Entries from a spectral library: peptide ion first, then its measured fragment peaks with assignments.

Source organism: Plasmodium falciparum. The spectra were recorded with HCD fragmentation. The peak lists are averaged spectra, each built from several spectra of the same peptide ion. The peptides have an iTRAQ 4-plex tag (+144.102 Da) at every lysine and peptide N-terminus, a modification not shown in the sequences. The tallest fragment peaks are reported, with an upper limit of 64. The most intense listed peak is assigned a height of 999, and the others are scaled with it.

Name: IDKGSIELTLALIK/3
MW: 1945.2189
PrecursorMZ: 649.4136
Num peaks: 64
110.0714 281
136.0759 190
145.1084 231 tag ion
173.5157 122
175.1087 118
175.1192 303
201.1234 93 internal-SI
215.1396 128 internal-LT
227.1758 138 internal-LI
255.1708 368
263.1389 138
268.1293 131
286.1405 111
291.2158 750 y(1)
292.1785 91
368.2558 120
373.2211 93 b(2)
385.2571 181
395.2392 216 b(5) 2+
404.3002 586 y(2)
405.2602 102
437.7861 148
444.2508 93
451.7830 191 b(6) 2+
464.7359 165
472.2881 311
502.3089 106
515.3016 106
516.3039 999 b(7) 2+
517.3841 434 y(3)
519.3021 112
521.2773 97
521.7793 197
534.3035 105
572.3489 93
572.8463 504 b(8) 2+
574.2971 214
588.4216 668 y(4)
609.3451 212
613.3619 107
613.8610 138
614.3643 874 b(9)-H2O 2+
623.3708 354 b(9) 2+
639.8534 96
670.9058 132 b(10)-H2O 2+
673.3638 316
679.9099 106 b(10) 2+
682.3632 113
701.5046 280 y(5)
715.4293 144 b(11) 2+
749.4316 100
750.4361 161
756.4161 328
789.4715 106 b(5)
802.5527 180 y(6)
820.4349 367
871.4462 141
887.4944 124
902.5630 111 b(6)
928.4639 713
929.4684 899
1031.6000 206 b(7)
1041.5492 240
1042.5535 242
Confidence: very high, 99%

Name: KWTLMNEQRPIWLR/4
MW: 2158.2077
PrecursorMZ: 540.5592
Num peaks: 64
130.0652 234
142.0648 50
145.1088 219 tag ion
158.0922 78 y(1)-NH3
159.0917 297 immonium W
175.1189 327 y(1)
183.1491 69
195.1591 189
209.1567 105 b(1) 2+
228.1823 79
288.2003 129 y(2)
291.2148 524
301.1985 69
302.1973 81 b(2) 2+
330.7066 121
338.7230 249
343.2140 43
343.7150 429 b(3)-H2O 2+
352.7201 225 b(3) 2+
373.2515 103
386.2605 231
387.2491 84
388.2682 622
390.2836 141
395.2653 160
400.2566 67 b(4)-H2O 2+
404.2992 103
409.2626 230 b(4) 2+
417.3060 70 b(1)
438.2834 140
460.7847 39
474.2822 183 y(3)
475.7885 107
476.2845 116 y(7)-NH3 2+
483.2744 36
484.7930 999 y(7) 2+
492.6062 155 b(9) 3+
529.5531 97
529.8037 114
531.8043 329 b(6) 2+
536.0558 218 precursor-H2O 4+
536.3056 308 precursor-NH3 4+
549.3138 90 y(8) 2+
553.3199 48 internal-RPIW
557.3646 96
562.6521 76 b(11) 3+
582.3274 81
587.3670 57 y(4)
596.3249 367 b(7) 2+
606.3357 528 y(9) 2+
624.6781 45 b(12) 3+
671.7190 49
671.8562 841 y(10) 2+
672.7100 328
676.3742 43
684.4192 673 y(5)
728.3977 554 y(11) 2+
778.9215 329 y(12) 2+
817.5197 106 b(4)
823.4934 70 y(6)-NH3
829.4747 53
843.4772 77 b(11) 2+
871.9617 304 y(13) 2+
936.5123 83 b(12) 2+
Confidence: very high, 99%

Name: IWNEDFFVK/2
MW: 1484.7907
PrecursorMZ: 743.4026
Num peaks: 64
101.0714 94
102.0554 92 immonium E
110.0718 290
129.1028 133
130.0867 53
133.0614 62
136.0763 353
141.1029 53
145.1085 804 tag ion
147.1135 88
158.0931 94
159.0923 92 immonium W
175.1195 124
183.1137 53
183.1501 67
186.0882 103
187.1451 56
193.0981 90
200.1404 64
201.1244 66
202.0832 53
212.1041 60
228.1356 112
228.1829 79
230.0785 78
230.1990 202 a(1)
232.1420 62
234.1459 66
244.0943 77
246.0556 83
258.1945 291 b(1)
291.2163 999 y(1)
343.1633 56
348.1860 148
348.2380 77
378.2497 58
390.2855 346 y(2)
404.2500 52
404.3011 117
405.2601 115
462.2415 371
511.7760 194
524.2991 76
537.3549 192 y(3)
558.3199 78 b(3)
568.3214 54
594.3050 65
604.4197 53
660.3329 52
684.4249 226 y(4)
687.3609 64 b(4)
695.3638 67
702.3839 65
717.5035 57
799.4534 74 y(5)
802.3894 157 b(5)
878.4395 72
923.4749 104
928.4965 61 y(6)
949.4601 66 b(6)
1022.5464 64
1042.5389 91 y(7)
1228.6178 131 y(8)
1341.7086 80
Confidence: very high, 99%

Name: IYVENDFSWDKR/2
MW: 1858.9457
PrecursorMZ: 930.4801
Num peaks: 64
110.0708 38
127.0860 34
129.1018 26
136.0755 62 immonium Y
145.1079 136 tag ion
175.1183 29 y(1)
183.1125 47
201.1230 27
226.1179 28
228.1818 24
230.1977 28 a(1)
246.1928 29
258.1923 31 b(1)
259.1522 42
291.2145 360
348.2363 26
358.2204 39
387.2841 64
388.2681 70
390.2837 28
392.2633 31
402.2466 42
404.2986 151
421.2569 61 b(2)
422.2155 37
430.2896 36 y(2)-NH3
438.2826 57
443.3105 40
445.3120 44
447.3161 999 y(2)
471.3042 47
491.3307 62
492.2253 25
492.3295 105 a(3)
505.3463 111
507.3036 36
515.2931 74
520.3248 130 b(3)
534.3022 32
535.3004 88
551.3685 67
562.3421 42 y(3)
621.3699 24 a(4)
628.3813 45
646.3290 76
648.3817 35
649.3681 144 b(4)
659.3693 36
661.3126 37
662.3227 79
687.3797 25
745.4007 51 b(5)-H2O
748.4190 25 y(4)
763.4112 32 b(5)
827.4504 41
835.4538 52 y(5)
878.4358 99 b(6)
887.5648 65
909.0178 27
921.4728 45 precursor-H2O 2+
921.9692 69 precursor-NH3 2+
938.5933 32
982.5220 122 y(6)
1003.5158 51
Confidence: very high, 99%